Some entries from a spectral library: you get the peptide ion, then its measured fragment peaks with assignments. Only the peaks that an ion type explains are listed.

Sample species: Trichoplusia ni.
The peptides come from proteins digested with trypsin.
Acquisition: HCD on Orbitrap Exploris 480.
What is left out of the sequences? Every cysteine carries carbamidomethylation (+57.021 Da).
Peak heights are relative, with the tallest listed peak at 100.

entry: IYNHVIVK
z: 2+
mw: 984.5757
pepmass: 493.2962
mass: [129.102,130.086,136.076,147.113,246.181,249.160,252.109,351.178,436.753,458.334,464.259,528.260,595.390,610.302,627.323,709.437,740.412,872.500]
height: [51,55,100,67,21,37,21,22,17,19,16,18,15,11,46,42,21,32]
label: ["y(1)-18","y(1)-17","immonium Y","y(1)","y(2)","a(2)","int. NH","int. NHV","y(7)^2+","y(4)","int. NHVI","b(4)","y(5)","b(5)-17","b(5)","y(6)","b(6)","y(7)"]
Confidence: very strong, 99%

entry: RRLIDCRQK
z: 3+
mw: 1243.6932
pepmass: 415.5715
mass: [129.102,130.086,147.113,157.108,213.651,257.160,296.156,296.181,319.192,327.706,409.267,409.566,409.896,477.261,485.773,574.277,591.302,637.378,689.306,706.325]
height: [31,10,13,8,5,5,13,6,7,76,17,18,100,12,9,10,26,13,8,7]
label: ["y(1)-18","y(1)-17","y(1)","b(2)^2+","b(3)^2+","y(2)-18","y(4)^2+","b(2)-17","b(5)-17^2+","b(5)^2+","b(3)-17","prec-18^3+","prec-17^3+","b(7)-17^2+","b(7)^2+","y(4)-17","y(4)","b(5)-17","y(5)-17","y(5)"]
Confidence: very strong, 99%

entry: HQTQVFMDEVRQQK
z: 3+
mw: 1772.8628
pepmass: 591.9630
mass: [120.081,129.102,130.086,147.113,228.134,230.113,239.113,248.118,249.098,266.125,329.182,329.703,367.174,394.224,451.739,477.221,495.231,517.258,542.304,559.331,566.302,585.958,586.287,594.300,640.330,658.399,741.368,754.882,769.432,770.421,787.443,809.905,810.397,818.913,884.463,885.449,902.469,987.435,1016.487,1033.510,1180.578,1279.642]
height: [100,34,20,26,7,26,6,14,19,43,8,9,8,9,7,7,46,9,7,14,9,6,13,70,6,20,28,12,6,7,27,6,12,7,6,17,59,7,11,46,44,16]
label: ["immonium F","y(1)-18","y(1)-17","y(1)","int. QV","int. QT","b(4)-18^2+","b(4)^2+","b(2)-17","b(2)","int. TQV","y(5)^2+","b(3)","y(6)^2+","y(7)^2+","b(4)-18","b(4)","y(8)^2+","y(4)-17","y(4)","a(5)","prec-18^3+","prec-17^3+","b(5)","y(10)^2+","y(5)","b(6)","y(12)^2+","y(6)-18","y(6)-17","y(6)","y(13)-18^2+","y(13)-17^2+","y(13)^2+","y(7)-18","y(7)-17","y(7)","b(8)","y(8)-17","y(8)","y(9)","y(10)"]
Confidence: very strong, 99%

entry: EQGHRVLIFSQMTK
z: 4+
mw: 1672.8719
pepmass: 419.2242
mass: [120.081,129.102,130.086,147.113,205.100,216.098,230.149,233.096,240.098,245.128,248.160,295.643,304.648,345.177,354.182,361.191,379.201,393.236,401.719,410.724,458.262,467.266,489.250,490.232,507.260,540.803,575.316,577.264,594.290,689.347,707.359,792.448,802.430,820.441,915.519,933.524]
height: [100,15,13,17,3,4,5,3,3,2,18,8,2,16,9,4,15,5,24,31,11,12,3,16,5,2,3,7,8,5,4,3,8,12,4,7]
label: ["immonium F","y(1)-18","y(1)-17","y(1)","int. MT-28","int. SQ","y(2)-18","int. MT","b(2)-18","y(4)-18^2+","y(2)","b(5)-18^2+","b(5)^2+","b(6)-18^2+","b(6)^2+","y(3)-18","y(3)","int. HRV","b(7)-18^2+","b(7)^2+","b(8)-18^2+","b(8)^2+","y(4)-18","y(4)-17","y(4)","b(9)^2+","b(10)-18^2+","y(5)-17","y(5)","b(6)-18","b(6)","a(7)","b(7)-18","b(7)","b(8)-18","b(8)"]
Confidence: very strong, 99%